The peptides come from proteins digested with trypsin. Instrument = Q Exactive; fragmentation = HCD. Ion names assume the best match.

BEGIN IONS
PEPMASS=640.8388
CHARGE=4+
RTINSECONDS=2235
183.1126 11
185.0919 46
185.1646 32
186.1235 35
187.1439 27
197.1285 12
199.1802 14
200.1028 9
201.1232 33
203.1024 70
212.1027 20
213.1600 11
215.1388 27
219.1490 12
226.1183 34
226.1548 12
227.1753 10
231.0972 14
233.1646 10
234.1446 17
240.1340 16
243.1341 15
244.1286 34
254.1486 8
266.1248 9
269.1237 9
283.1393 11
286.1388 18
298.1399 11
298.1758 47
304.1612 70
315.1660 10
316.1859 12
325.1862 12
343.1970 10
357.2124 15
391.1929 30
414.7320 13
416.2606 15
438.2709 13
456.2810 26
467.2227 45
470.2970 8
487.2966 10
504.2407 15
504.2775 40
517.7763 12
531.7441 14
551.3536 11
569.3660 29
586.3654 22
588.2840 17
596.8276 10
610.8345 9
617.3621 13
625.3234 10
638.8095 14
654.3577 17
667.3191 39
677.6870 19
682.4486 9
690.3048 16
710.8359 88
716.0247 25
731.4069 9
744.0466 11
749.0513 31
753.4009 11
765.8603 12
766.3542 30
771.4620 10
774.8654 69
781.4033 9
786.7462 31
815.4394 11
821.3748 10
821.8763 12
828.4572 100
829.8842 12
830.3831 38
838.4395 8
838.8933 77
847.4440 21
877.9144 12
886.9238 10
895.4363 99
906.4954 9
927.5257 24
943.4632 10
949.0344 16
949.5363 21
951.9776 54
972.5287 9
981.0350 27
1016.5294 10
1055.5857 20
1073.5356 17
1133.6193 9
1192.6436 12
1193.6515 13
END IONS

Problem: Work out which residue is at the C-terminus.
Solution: Arginine (R).

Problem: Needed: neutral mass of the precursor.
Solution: Evaluating 4 × (m/z − 1.00728) gives 2559.326 Da.

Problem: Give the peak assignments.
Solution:
- y2, 304.1612
- y4, 504.2407
- y6, 690.3048
- y8²⁺, 467.2227
- y9²⁺, 531.7441
- y10²⁺, 588.2840
- y11²⁺, 638.8095
- y12²⁺, 667.3191
- y13²⁺, 710.8359
- y14²⁺, 774.8654
- y15²⁺, 838.8933
- y16²⁺, 895.4363
- y17²⁺, 951.9776
- y18³⁺, 677.6870
- y19²⁺, 1073.5356
- y19³⁺, 716.0247
- y20³⁺, 749.0513
- y21³⁺, 786.7462
- b2, 203.1024
- b3, 316.1859
- b7, 771.4620
- y14-H2O²⁺, 765.8603
- y14-NH3²⁺, 766.3542
- y15-H2O²⁺, 829.8842
- y15-NH3²⁺, 830.3831
- y16-NH3²⁺, 886.9238
- y17-NH3²⁺, 943.4632
- b2-H2O, 185.0919
- b3-H2O, 298.1758
- int LV-CO, 185.1646
- int TL-CO, 187.1439
- int TL-H2O, 197.1285
- int LL-CO, 199.1802
- int LV, 213.1600
- int TL, 215.1388
- int LL, 227.1753
- int LE, 243.1341
- int DK, 244.1286
- int VDK, 343.1970
- int DKL, 357.2124
- int LVDK, 456.2810
- int DKLL, 470.2970

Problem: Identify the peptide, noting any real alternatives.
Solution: TTLVDKLLQQSGTLESRGEAEER, probability 99%